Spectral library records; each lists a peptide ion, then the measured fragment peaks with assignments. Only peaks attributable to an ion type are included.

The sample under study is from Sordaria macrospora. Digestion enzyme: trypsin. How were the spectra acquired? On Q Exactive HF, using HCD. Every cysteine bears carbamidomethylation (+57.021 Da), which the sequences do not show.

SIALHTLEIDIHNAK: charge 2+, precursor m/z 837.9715
129.104	23 y1-H2O
173.129	78 a2
201.124	63 b2
251.150	24 int. LH
272.161	100 b3
332.190	42 y3
469.250	43 y4
494.309	20 a5
522.308	17 b5
582.336	62 y5
623.352	17 b6
939.483	42 y8
1052.559	21 y9
1093.591	43 b10
1153.613	60 y10
1290.672	22 y11
Estimated confidence: 0.90

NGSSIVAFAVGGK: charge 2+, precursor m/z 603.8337
84.082	8 imm(K-NH3)
86.097	100 imm(L/I)
87.056	6 a1
120.081	30 imm(F)
129.103	21 y1-H2O
144.077	18 a2
147.113	9 y1
155.046	6 b2-NH3
172.072	47 b2
185.166	28 int. IV-CO
201.124	6 int. SI
204.134	8 y2
213.160	10 int. IV
219.114	5 int. AF
228.135	7 int. AVG
241.093	17 b3-H2O
242.077	6 b3-NH3
259.103	6 b3
261.157	52 y3
290.151	5 int. AFA
318.183	6 int. VAF
328.127	9 b4-H2O
329.108	6 b4-NH3
360.226	29 y4
389.218	16 int. VAFA
431.261	21 y5
578.331	15 y6
649.371	45 y7
748.439	52 y8
948.556	18 y10
1035.588	4 y11
Estimated confidence: 0.99

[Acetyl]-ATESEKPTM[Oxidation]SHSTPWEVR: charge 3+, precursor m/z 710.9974
175.119	40 y1
197.093	44 b2-H2O
203.103	22 int. TE-CO
213.089	9 int. TE-H2O
215.103	40 b2
231.099	17 int. TE
274.187	100 y2
326.134	49 b3-H2O
344.143	21 b3
413.173	15 b4-H2O
686.363	99 y5
722.347	14 y12^2
787.404	46 y6
874.444	99 y7
1011.490	18 y8
1098.525	15 y9
1443.651	11 y12
Estimated confidence: 0.99

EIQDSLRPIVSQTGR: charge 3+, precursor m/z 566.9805
158.092	7 y1-NH3
173.129	9 int. SL-CO
175.120	28 y1
183.150	17 int. PI-CO
198.087	4 int. SQ-H2O
201.124	6 int. SL
211.145	6 int. PI
215.140	100 a2
216.098	5 int. SQ
225.124	18 b2-H2O
244.094	7 int. QD
331.127	4 int. QDS
333.187	16 y3
353.184	18 b3-H2O
357.227	7 int. SLR
444.220	4 y4-NH3
461.248	8 y4
472.254	7 int. DSLR
548.278	49 y5
607.352	17 y11^2
630.329	4 y6-NH3
647.348	29 y6
664.875	13 y12^2
720.388	14 y13-NH3^2
728.898	23 y13^2
824.421	8 b7-H2O
857.485	56 y8
Estimated confidence: 0.99

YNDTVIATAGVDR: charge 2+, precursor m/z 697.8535
136.076	95 imm(Y)
158.093	3 y1-NH3
173.129	15 int. TV-CO
175.120	32 y1
201.124	22 int. TV
217.082	5 int. DT
230.078	7 int. ND
261.086	6 b2-NH3
273.119	5 y2-NH3
278.114	31 b2
301.147	4 y6-NH3^2
376.114	5 b3-NH3
393.138	15 b3
446.240	6 y4
476.177	22 b4-H2O
494.188	16 b4
517.272	6 y5
618.324	32 y6
689.362	68 y7
802.445	100 y8
901.516	23 y9
1002.552	15 y10
1117.576	21 y11
Estimated confidence: 0.99